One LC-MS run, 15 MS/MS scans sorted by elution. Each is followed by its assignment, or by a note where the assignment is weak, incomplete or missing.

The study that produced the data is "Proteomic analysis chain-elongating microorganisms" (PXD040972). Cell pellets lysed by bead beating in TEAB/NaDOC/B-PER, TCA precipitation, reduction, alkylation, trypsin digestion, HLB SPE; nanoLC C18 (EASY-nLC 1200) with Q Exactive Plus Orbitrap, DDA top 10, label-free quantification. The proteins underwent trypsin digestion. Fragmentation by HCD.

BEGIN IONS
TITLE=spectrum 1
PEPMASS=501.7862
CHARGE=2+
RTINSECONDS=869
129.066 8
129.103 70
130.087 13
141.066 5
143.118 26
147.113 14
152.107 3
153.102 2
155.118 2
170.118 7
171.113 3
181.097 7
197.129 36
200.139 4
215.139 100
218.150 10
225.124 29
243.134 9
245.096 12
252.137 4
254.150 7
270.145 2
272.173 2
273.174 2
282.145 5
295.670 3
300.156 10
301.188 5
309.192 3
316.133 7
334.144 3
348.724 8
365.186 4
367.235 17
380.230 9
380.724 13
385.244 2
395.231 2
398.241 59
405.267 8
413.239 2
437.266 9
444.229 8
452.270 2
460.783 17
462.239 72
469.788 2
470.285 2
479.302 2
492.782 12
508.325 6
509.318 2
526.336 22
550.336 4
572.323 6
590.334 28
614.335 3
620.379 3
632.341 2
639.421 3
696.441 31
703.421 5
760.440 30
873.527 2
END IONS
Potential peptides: no reliable match

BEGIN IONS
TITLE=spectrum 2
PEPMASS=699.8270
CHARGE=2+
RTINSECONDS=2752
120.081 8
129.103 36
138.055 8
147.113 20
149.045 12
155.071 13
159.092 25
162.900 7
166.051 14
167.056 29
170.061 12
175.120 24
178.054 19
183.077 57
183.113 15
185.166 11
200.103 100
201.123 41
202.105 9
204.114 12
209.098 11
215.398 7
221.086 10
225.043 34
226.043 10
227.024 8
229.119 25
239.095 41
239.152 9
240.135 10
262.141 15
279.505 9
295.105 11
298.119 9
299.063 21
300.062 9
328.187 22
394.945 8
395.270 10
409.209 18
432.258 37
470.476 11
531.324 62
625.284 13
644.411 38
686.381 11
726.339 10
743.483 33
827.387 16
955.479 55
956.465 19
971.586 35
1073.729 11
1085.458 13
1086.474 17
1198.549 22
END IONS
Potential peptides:
1. AQIEETTSEFDK isolated at M+1: high, 99%
Theoretical neutral mass: 1396.6358 Da | Order not fixed by the main ion series: A1-Q2, S8-E9
What each peak is: {"120.08": "immonium F", "129.10": "y1-H2O", "147.11": "y1", "183.08": "b2-NH3", "200.10": "b2", "262.14": "y2", "409.21": "y3", "625.28": "y5", "827.39": "y7", "1085.46": "y9", "1198.55": "y10"}

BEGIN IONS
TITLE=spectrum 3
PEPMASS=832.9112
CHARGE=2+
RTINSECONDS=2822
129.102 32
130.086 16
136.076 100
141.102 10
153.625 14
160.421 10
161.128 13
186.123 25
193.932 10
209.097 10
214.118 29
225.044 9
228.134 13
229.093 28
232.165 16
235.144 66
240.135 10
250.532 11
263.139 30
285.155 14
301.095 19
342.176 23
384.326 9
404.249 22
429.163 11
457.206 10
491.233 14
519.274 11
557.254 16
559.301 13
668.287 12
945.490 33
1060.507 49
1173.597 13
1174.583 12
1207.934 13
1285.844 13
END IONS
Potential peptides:
1. YVNNLDLPSEDKEK isolated at M+1: fairly high, 90%
Theoretical neutral mass: 1662.8101 Da | Order not fixed by the main ion series: Y1-V2, L7-E10, K12-K14
What each peak is: {"129.10": "y1-H2O", "130.09": "y1-NH3", "136.08": "immonium Y", "186.12": "int VN-CO", "214.12": "int VN", "228.13": "int NL", "229.09": "int NN", "235.14": "a2", "263.14": "b2", "342.18": "int NNL", "404.25": "y3", "429.16": "int PSED", "457.21": "int NNLD", "491.23": "b4", "519.27": "y4", "557.25": "int PSEDK", "945.49": "y8", "1060.51": "y9", "1173.60": "y10"}

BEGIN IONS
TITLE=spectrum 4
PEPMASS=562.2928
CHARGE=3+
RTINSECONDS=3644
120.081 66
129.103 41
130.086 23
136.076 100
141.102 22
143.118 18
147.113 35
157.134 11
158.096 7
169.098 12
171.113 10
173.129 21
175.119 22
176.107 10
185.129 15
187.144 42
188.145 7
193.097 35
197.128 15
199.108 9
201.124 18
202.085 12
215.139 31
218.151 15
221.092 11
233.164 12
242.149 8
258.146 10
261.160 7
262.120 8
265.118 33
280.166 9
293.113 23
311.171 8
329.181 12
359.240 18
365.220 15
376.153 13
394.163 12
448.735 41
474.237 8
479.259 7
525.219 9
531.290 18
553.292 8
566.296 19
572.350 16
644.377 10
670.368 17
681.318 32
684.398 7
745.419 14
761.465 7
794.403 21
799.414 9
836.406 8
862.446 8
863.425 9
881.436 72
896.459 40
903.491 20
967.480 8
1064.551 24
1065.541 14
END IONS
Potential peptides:
1. YETILPAPESSHAIR isolated at M+1: high, 99%
Theoretical neutral mass: 1682.8628 Da | Order not fixed by the main ion series: Y1-E2, P6-A7, S10-H12, A13-I14
What each peak is: {"136.08": "immonium Y", "175.12": "y1", "265.12": "a2", "293.11": "b2", "359.24": "y3", "376.15": "b3-H2O", "394.16": "b3", "448.74": "y8^2+", "566.30": "y5-NH3", "670.37": "y6", "799.41": "y7", "896.46": "y8", "1064.55": "y10"}

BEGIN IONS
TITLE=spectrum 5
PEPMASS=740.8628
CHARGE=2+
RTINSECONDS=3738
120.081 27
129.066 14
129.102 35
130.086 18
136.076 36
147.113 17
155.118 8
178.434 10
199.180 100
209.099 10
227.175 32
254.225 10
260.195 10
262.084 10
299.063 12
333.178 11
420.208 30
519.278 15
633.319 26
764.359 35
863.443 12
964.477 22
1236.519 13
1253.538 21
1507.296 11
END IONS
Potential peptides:
1. LIEC(cam)TVMNVSGEK isolated at M+1: high, 99%
Theoretical neutral mass: 1478.7109 Da | Order not fixed by the main ion series: E3-C4, T5-V6, G11-E12
What each peak is: {"129.10": "y1-H2O", "130.09": "y1-NH3", "147.11": "y1", "199.18": "a2", "227.18": "b2", "262.08": "int C(cam)T", "333.18": "y3", "420.21": "y4", "519.28": "y5", "633.32": "y6", "764.36": "y7", "964.48": "y9", "1236.52": "y11-NH3", "1253.54": "y11"}

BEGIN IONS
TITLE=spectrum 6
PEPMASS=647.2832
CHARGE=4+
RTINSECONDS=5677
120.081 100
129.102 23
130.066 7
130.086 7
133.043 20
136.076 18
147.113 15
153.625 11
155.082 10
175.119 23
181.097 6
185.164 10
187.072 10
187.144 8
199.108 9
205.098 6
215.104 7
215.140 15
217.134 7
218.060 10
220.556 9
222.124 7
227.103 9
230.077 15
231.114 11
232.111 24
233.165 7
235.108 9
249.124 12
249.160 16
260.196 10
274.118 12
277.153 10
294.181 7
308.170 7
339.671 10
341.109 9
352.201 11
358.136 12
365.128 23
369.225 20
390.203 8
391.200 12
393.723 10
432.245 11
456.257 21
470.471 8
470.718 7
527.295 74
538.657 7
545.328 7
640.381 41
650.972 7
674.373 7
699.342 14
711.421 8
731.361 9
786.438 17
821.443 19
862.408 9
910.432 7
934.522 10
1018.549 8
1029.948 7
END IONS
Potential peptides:
1. FGC(cam)VDGPEFDGHLVDFDEAM(ox)RR isolated at M+1: fairly high, 85%
2. anything else: very low, 15%
Theoretical neutral mass: 2584.1111 Da | Order not fixed by the main ion series: F1-G2, V4-E8, F9-D15, F16-D17, E18-R21
What each peak is: {"120.08": "immonium F", "133.04": "immonium C(cam)", "175.12": "y1", "205.10": "b2", "308.17": "int GHL", "339.67": "y5^2+", "365.13": "b3", "470.72": "y7^2+", "862.41": "y14^2+"}

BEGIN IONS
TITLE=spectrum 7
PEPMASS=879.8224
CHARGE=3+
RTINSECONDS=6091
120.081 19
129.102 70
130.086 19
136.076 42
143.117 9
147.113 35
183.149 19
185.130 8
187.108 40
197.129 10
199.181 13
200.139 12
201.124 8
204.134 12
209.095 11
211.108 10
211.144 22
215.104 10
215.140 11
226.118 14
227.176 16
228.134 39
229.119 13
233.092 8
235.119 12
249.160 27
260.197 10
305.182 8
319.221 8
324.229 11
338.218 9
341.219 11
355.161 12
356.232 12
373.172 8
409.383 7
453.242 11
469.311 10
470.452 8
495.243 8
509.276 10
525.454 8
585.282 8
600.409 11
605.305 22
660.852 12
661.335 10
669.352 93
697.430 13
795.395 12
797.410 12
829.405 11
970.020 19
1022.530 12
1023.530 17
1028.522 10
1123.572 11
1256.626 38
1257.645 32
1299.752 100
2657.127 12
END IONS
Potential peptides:
1. KNLIEVPIIGTTVPHNITGQFGTGK isolated at M+3: fairly high, 85%
2. anything else: very low, 15%
Theoretical neutral mass: 2633.4541 Da | Order not fixed by the main ion series: K1-L3, E5-V6, P7-V13, P14-H15, N16-I17, T18-Q20, F21-G22
What each peak is: {"120.08": "immonium F", "129.10": "y1-H2O", "130.09": "y1-NH3", "147.11": "y1", "187.11": "y2-NH3", "204.13": "y2", "226.12": "b2-NH3", "305.18": "y3", "324.23": "int PII", "338.22": "b3-H2O", "341.22": "int NLI", "356.23": "b3", "469.31": "b4", "509.28": "y5", "669.35": "y13-H2O^2+", "697.43": "b6", "795.40": "y8", "1022.53": "y10", "1023.53": "y10 13C", "1256.63": "y12"}

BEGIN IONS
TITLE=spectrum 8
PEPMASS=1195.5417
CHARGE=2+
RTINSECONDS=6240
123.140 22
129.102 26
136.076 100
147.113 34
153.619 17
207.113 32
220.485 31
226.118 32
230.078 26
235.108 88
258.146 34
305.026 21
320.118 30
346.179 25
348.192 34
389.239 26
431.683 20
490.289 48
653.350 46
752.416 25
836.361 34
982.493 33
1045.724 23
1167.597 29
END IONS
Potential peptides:
1. YAIYNSSC(cam)DFSVDNVYTIEK isolated at M+2: fairly high, 90%
Theoretical neutral mass: 2387.0627 Da | Order not fixed by the main ion series: Y1-A2, Y4-F10, S11-N14, I18-E19
What each peak is: {"129.10": "y1-H2O", "136.08": "immonium Y", "147.11": "y1", "207.11": "a2", "230.08": "int DN", "235.11": "b2", "258.15": "y2-H2O", "348.19": "b3", "389.24": "y3", "490.29": "y4", "653.35": "y5", "752.42": "y6", "1167.60": "y10"}

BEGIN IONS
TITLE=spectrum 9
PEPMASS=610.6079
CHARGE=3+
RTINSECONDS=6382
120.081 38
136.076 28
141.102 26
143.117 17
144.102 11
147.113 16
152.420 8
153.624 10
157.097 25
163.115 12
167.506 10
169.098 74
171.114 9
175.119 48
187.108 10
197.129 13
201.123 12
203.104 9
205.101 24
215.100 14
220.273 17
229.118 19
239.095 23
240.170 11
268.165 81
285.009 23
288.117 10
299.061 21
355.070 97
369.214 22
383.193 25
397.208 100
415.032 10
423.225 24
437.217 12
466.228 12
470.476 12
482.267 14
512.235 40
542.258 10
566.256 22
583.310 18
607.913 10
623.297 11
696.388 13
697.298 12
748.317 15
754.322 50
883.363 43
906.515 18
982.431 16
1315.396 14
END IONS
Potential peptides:
1. TMGTELDVVEGMEFDR isolated at M+1: high, 99%
Theoretical neutral mass: 1827.8019 Da | Order not fixed by the main ion series: T1-D7, F14-D15
What each peak is: {"120.08": "immonium F", "175.12": "y1", "205.10": "a2", "288.12": "int GTE", "437.22": "y3", "566.26": "y4", "697.30": "y5", "748.32": "b7", "754.32": "y6", "883.36": "y7", "982.43": "y8"}

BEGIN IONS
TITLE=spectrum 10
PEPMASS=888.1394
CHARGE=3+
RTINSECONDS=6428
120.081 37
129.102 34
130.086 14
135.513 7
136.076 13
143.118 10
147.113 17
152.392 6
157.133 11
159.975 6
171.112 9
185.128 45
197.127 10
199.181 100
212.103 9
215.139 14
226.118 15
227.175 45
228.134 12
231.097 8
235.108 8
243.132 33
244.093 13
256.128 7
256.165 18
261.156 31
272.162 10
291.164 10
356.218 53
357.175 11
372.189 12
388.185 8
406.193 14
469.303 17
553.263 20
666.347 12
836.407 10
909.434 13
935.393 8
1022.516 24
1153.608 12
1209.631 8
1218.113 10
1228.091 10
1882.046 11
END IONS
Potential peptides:
1. IIELLEN(deam)EKKEDALLNEIYENK isolated at M+1: low, 55%
2. IIELLENEKKEDALLNEIYENK isolated at M+2: very low, 35%
What each peak is (top candidate): {"129.10": "y1-H2O", "130.09": "y1-NH3", "136.08": "immonium Y", "147.11": "y1", "157.13": "int AL-CO", "185.13": "int AL", "199.18": "a2", "215.14": "int IE-CO", "227.18": "b2", "228.13": "int LN", "243.13": "int IE", "244.09": "int NE", "261.16": "y2", "356.22": "b3", "357.18": "int LNE", "372.19": "y3-H2O", "469.30": "b4", "553.26": "y4", "666.35": "y5", "909.43": "y7", "1022.52": "y8", "1218.11": "y20^2+"}

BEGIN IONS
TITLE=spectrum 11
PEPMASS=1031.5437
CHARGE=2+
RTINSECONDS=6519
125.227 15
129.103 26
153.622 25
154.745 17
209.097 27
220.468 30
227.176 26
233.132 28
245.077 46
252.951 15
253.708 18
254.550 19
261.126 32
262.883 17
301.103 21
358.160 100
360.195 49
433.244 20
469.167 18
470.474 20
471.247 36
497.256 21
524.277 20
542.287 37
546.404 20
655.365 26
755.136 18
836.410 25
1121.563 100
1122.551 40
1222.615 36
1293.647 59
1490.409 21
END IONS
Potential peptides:
1. EDLILAIATPSAQAAYNATK isolated at M+1: medium, 80%
2. EDLIALIATPSAQAAYNATK isolated at M+1: very low, 10%
What each peak is (top candidate): {"129.10": "y1-H2O", "227.18": "int LI", "245.08": "b2", "358.16": "b3", "433.24": "y4", "471.25": "b4", "655.37": "b6", "1121.56": "y11", "1222.62": "y12", "1293.65": "y13"}

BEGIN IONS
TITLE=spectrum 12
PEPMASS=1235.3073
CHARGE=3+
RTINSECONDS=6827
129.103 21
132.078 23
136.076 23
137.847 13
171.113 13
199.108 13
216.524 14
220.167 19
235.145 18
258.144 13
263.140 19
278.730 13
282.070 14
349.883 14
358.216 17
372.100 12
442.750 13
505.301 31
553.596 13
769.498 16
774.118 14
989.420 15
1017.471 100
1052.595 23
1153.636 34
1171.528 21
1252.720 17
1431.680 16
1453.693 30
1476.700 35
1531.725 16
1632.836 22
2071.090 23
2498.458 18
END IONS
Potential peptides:
1. NQGDASGYAKPLFIAVPTTSGTGSEVTSFSIITTGVK isolated at M+2: low, 60%
2. anything else: low, 40%
What each peak is: {"129.10": "y1-H2O", "136.08": "immonium Y", "258.14": "int TGV", "505.30": "y5", "1052.60": "y10", "1153.64": "y11", "1252.72": "y12", "1632.84": "b16"}

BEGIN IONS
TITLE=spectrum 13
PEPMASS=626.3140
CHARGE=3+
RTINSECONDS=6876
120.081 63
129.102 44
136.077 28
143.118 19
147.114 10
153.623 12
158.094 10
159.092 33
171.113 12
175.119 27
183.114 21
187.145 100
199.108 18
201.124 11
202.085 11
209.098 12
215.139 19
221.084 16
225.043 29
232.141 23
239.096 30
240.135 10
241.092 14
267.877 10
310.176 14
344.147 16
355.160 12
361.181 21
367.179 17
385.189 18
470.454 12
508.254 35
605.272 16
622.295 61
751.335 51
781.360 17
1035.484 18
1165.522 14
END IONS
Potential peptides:
1. TLPTWLEGNIENFEGR isolated at M+1: high, 99%
Theoretical neutral mass: 1874.9163 Da | Order not fixed by the main ion series: T1-L2, P3-E7, G8-I10
What each peak is: {"120.08": "immonium F", "158.09": "y1-NH3", "159.09": "immonium W", "171.11": "int PT-CO", "175.12": "y1", "187.15": "a2", "199.11": "int PT", "215.14": "b2", "232.14": "y2", "361.18": "y3", "367.18": "int PTW-H2O", "385.19": "int PTW", "508.25": "y4", "605.27": "y5-NH3", "622.30": "y5", "751.34": "y6", "1035.48": "y9"}

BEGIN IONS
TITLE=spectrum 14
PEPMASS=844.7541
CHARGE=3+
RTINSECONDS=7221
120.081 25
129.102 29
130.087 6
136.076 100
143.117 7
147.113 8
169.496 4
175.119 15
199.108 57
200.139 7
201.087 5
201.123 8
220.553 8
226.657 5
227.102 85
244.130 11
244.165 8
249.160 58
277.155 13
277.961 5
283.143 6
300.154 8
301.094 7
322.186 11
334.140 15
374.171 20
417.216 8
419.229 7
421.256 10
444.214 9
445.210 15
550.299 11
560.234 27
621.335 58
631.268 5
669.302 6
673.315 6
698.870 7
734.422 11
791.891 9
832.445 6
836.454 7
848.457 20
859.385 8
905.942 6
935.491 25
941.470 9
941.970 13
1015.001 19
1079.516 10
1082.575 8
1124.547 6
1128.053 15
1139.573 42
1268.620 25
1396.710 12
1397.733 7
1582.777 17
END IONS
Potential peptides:
1. LYPEFADIADKEGFSNIAEVFR isolated at M+1: high, 99%
Theoretical neutral mass: 2530.2380 Da | Order not fixed by the main ion series: L1-Y2, D7-I8, A9-D10
What each peak is: {"120.08": "immonium F", "136.08": "immonium Y", "175.12": "y1", "199.11": "int PE-CO", "201.09": "int AE", "227.10": "int PE", "244.13": "int DK", "249.16": "a2", "277.16": "b2", "300.15": "int ADI", "322.19": "y2", "334.14": "int FAD", "374.17": "int PEF", "421.26": "y3", "445.21": "int PEFA", "550.30": "y4", "560.23": "int PEFAD", "621.34": "y5", "673.32": "int PEFADI", "698.87": "y12^2+", "734.42": "y6", "791.89": "y14^2+", "848.46": "y7", "905.94": "y16^2+", "935.49": "y8", "941.47": "y17^2+", "941.97": "y17^2+ 13C", "1015.00": "y18^2+", "1079.52": "y19^2+", "1082.58": "y9", "1128.05": "y20^2+", "1139.57": "y10", "1268.62": "y11", "1396.71": "y12", "1582.78": "y14"}

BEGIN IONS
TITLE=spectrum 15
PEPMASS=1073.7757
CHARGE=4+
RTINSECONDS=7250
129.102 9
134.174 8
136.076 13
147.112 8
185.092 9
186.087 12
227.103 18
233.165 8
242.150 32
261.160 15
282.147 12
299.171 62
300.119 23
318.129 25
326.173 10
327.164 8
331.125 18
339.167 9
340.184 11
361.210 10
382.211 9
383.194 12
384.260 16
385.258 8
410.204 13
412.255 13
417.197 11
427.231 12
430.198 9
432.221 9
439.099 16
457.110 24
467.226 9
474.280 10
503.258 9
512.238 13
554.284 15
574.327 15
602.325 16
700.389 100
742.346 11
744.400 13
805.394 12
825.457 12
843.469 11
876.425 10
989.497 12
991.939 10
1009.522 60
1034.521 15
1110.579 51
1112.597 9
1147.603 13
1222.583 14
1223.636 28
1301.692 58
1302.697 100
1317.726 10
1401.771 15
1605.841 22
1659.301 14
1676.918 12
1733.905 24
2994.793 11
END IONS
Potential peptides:
1. TTDVTGSISLPEGVEMVMPGDHIDMNVELITPVAMHEGLR isolated at M+1: low, 50%
2. TTDVTGSISLPEGVEMVMPGDHIDMN(deam)VELITPVAMHEGLR: very low, 10%
3. anything else: low, 40%
What each peak is (top candidate): {"185.09": "b2-H2O", "300.12": "b3-H2O", "318.13": "b3", "417.20": "b4", "1009.52": "y9", "1110.58": "y10", "1222.58": "y22^2+", "1223.64": "y11"}